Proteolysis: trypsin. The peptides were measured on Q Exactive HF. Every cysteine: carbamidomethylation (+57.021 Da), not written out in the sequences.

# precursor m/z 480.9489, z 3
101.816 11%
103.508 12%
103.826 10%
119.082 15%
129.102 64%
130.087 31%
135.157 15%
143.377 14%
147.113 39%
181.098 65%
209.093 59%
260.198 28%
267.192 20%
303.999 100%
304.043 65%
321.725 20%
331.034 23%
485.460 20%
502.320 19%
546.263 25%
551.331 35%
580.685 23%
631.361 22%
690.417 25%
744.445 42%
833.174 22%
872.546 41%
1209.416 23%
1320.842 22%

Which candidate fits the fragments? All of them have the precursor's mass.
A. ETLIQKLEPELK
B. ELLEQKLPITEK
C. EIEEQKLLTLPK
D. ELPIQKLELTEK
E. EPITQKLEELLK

EPITQKLEELLK, labeled E.

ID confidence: very strong
Peaks accounted for:
- 129.102: y1-H2O
- 130.087: y1-NH3
- 147.113: y1
- 209.093: b2-H2O
- 260.198: y2
- 502.320: y4
- 551.331: y9++
- 631.361: y5
- 744.445: y6
- 872.546: y7